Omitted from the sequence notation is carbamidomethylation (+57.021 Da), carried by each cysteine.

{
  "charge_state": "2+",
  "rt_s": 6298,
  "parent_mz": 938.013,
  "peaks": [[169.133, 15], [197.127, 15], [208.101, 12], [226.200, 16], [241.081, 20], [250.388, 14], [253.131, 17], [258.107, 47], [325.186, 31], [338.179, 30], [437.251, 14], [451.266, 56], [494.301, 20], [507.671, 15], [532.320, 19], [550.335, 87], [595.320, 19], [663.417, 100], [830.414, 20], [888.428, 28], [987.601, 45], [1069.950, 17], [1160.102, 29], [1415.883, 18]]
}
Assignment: ISHLVLPVQPVSSIEEQ (confidence 0.90)
Modifications: none; Molecular formula: C84H139N21O27; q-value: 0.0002; Source protein: Torsin-1A-interacting protein 2 (TOR1AIP2, Q8NFQ8); Location: 450-466; Protein's organism: Homo sapiens; Measured neutral mass: 1874.011 Da
Fragment annotation:
int PV-CO	169.133
int PV	197.127
y2-H2O	258.107
int PVQ	325.186
b3	338.179
int SHLV	437.251
b4	451.266
b9^2+	494.301
b5-H2O	532.320
b5	550.335
b6	663.417
y8	888.428
b9	987.601

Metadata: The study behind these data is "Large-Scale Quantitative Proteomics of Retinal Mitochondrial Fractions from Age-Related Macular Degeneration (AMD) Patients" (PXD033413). Sampled organism(s): Homo sapiens. Recorded for this sample: material: retinal pigment epithelium, organelle-enriched fraction; clinical group: early AMD (Minnesota Grading System stage 2). Proteins were digested with trypsin. Mass spectrometer used: Orbitrap Fusion Lumos.